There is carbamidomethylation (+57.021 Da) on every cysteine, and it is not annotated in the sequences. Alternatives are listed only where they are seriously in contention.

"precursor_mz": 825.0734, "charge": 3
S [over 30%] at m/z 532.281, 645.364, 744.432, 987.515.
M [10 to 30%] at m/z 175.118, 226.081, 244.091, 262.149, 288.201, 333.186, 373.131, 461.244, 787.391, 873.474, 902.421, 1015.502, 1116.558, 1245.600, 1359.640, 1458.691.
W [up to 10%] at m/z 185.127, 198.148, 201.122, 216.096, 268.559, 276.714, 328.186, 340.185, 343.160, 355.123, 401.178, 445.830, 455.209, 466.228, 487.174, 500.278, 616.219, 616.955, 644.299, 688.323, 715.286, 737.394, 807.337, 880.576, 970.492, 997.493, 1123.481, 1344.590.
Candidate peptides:
1. LASTEWVDIVNEENEVIAQASR 0.99
Modified residues: none; Elemental formula: C106H169N29O39; Theoretical neutral mass: 2472.2132 Da; Mass error: -6.0 ppm; Bond coverage: 17 of 21; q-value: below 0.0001
Identified fragments:
- y1, 175.12
- b2, 185.13
- NE-28 internal, 216.10
- NE-18 internal, 226.08
- NE internal, 244.09
- y2, 262.15
- VDI internal, 328.19
- y3, 333.19
- VNE internal, 343.16
- NEE-18 internal, 355.12
- NEE internal, 373.13
- WVD internal, 401.18
- y4, 461.24
- NEEN internal, 487.17
- y5, 532.28
- y6, 645.36
- b6, 688.32
- y7, 744.43
- b7, 787.39
- y8, 873.47
- b8, 902.42
- y9-17, 970.49
- y9, 987.52
- b9-18, 997.49
- b9, 1015.50
- y10, 1116.56
- y11, 1245.60
- y12, 1359.64

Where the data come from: Proteins were subjected to digestion with trypsin. The spectra come from Orbitrap Fusion Lumos, and fragmentation was by HCD.